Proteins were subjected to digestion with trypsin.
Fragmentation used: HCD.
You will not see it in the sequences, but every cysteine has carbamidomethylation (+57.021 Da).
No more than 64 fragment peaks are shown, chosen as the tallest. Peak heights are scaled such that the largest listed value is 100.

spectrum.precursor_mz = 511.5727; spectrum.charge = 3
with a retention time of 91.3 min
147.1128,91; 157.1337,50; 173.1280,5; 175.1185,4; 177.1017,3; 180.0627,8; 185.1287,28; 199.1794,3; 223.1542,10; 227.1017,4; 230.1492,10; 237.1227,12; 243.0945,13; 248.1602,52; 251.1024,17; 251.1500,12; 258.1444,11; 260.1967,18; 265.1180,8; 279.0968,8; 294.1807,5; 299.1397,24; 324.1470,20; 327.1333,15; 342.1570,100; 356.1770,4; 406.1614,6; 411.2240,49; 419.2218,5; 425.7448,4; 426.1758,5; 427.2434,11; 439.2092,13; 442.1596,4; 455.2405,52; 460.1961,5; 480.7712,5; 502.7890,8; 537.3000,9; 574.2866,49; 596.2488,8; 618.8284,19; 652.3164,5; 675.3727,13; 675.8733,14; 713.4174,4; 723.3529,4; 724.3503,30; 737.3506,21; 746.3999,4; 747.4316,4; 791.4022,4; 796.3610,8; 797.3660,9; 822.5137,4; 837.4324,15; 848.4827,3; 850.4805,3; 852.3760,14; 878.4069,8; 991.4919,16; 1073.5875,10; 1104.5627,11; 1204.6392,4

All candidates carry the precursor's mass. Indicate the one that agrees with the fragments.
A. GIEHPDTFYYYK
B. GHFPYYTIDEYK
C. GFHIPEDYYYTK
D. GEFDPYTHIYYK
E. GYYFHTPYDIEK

Result: C, GFHIPEDYYYTK. The b and y ions that match come to 2 for A, 3 for B, 9 for C, 2 for D and 1 for E.

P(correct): 99%
Fragment assignments:
| m/z | ion |
|---|---|
| 147.1128 | y1 |
| 177.1017 | a2 |
| 223.1542 | int. HI-CO |
| 227.1017 | int. PE |
| 230.1492 | y2-H2O |
| 237.1227 | int. YT-CO |
| 248.1602 | y2 |
| 251.1024 | int. DY-CO |
| 251.1500 | int. HI |
| 265.1180 | int. YT |
| 279.0968 | int. DY |
| 299.1397 | int. YY-CO |
| 324.1470 | b3-H2O |
| 327.1333 | int. YY |
| 342.1570 | b3 |
| 411.2240 | y3 |
| 427.2434 | a4 |
| 442.1596 | int. DYY |
| 455.2405 | b4 |
| 574.2866 | y4 |
| 737.3506 | y5 |
| 796.3610 | b7 |
| 797.3660 | b7 isotope |
| 852.3760 | y6 |